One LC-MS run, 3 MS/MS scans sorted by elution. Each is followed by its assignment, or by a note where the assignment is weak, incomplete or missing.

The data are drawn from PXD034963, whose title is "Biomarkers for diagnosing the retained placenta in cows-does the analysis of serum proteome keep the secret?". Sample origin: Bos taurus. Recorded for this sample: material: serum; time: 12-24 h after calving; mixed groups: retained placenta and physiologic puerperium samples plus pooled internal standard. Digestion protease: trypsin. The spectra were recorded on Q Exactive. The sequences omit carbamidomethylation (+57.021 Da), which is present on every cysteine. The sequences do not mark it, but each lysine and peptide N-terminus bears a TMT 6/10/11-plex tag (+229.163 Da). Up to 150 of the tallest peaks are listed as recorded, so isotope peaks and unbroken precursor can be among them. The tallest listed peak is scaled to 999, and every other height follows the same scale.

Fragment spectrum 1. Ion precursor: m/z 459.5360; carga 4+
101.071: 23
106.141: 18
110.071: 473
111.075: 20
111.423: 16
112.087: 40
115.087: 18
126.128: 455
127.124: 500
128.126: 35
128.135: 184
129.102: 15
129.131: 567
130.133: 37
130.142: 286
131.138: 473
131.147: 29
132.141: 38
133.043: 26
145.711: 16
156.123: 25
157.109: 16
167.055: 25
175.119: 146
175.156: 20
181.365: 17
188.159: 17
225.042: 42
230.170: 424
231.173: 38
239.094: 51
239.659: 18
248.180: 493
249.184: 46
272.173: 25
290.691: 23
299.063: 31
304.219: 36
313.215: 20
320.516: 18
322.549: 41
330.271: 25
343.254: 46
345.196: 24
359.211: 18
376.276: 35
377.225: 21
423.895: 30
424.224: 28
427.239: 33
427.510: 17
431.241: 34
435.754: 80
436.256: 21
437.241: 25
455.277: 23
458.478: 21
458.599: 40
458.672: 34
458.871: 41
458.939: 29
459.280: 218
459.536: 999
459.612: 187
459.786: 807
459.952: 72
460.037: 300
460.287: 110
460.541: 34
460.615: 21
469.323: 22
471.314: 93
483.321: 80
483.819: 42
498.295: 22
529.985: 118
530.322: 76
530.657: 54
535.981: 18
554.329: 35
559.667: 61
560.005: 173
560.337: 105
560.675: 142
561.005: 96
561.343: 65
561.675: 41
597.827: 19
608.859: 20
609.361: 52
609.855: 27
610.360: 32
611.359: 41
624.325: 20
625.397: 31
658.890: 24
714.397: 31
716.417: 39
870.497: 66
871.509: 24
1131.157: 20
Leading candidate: no confident match
Neutral mass: 1834.115 Da

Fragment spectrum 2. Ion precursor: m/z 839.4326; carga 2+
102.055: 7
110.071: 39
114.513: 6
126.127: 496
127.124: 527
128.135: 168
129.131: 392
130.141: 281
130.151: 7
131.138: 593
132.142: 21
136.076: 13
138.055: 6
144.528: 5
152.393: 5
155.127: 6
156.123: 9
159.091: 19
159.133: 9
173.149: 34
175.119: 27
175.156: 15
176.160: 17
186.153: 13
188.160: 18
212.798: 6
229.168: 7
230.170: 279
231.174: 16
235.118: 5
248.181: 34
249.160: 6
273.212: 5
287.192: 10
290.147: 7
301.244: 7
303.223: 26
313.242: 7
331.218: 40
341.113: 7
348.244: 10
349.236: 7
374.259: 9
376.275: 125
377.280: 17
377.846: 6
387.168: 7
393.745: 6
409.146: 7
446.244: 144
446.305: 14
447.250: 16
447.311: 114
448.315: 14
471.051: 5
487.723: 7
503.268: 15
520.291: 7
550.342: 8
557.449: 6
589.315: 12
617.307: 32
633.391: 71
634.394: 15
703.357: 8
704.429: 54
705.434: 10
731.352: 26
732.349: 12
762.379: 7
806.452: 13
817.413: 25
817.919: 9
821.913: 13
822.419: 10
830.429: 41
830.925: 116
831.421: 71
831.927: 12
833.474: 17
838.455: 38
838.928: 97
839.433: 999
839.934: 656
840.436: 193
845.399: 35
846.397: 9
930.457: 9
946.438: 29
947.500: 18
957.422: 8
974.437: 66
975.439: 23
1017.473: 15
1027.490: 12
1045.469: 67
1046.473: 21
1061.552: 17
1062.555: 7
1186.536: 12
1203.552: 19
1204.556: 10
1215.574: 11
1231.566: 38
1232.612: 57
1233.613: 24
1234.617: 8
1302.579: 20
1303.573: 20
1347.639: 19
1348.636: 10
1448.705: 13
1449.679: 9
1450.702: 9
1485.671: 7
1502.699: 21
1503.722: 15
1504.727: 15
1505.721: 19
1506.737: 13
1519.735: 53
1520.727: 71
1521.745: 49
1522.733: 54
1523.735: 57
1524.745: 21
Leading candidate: no peptide assigned
Neutral mass: 1676.851 Da

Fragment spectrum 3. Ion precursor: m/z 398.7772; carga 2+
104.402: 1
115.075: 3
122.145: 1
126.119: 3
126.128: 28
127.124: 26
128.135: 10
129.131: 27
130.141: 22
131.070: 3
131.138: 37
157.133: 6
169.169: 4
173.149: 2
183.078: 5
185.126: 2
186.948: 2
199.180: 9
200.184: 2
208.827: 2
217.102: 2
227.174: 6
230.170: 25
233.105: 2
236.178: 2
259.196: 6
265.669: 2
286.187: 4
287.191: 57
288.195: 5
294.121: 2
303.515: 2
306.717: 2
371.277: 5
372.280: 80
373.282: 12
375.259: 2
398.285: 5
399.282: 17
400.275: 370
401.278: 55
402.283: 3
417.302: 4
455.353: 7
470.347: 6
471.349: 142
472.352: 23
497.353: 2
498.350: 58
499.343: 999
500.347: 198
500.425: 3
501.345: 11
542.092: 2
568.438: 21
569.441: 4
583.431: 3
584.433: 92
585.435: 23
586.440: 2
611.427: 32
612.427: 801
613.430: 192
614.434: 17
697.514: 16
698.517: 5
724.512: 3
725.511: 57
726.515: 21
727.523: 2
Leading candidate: no confident match
Neutral mass: 795.540 Da